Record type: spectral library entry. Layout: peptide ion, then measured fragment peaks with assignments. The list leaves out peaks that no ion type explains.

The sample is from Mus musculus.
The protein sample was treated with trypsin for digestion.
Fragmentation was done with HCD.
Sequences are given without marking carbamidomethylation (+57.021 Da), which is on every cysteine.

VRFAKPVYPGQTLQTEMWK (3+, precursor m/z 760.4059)
101.072 365 imm. Q
102.055 119 imm. E
120.081 409 b2-NH3²⁺
129.103 913 y1-H2O
130.086 530 y1-NH3
136.076 980 imm. Y
147.113 944 y1
155.082 425 int(PG)
159.092 766 imm. W
169.134 956 int(PV-CO)
197.129 608 int(PV)
230.113 119 int(QT)
239.151 385 b2-NH3
256.177 115 b2
283.140 406 int(PGQ)
316.165 109 y2-NH3
333.192 463 y2
350.219 326 b6²⁺
474.282 161 b4
602.378 999 b5
625.329 117 int(PGQTLQ)
659.827 154 y11²⁺
694.319 192 y5
770.501 638 a7
798.498 367 b7
805.360 149 y6-NH3
834.964 133 b15-H2O²⁺
933.569 975 a8
935.462 329 y7
961.565 719 b8
1036.510 342 y8
1221.594 303 y10
1318.643 506 y11
Confidence: almost certain, 99%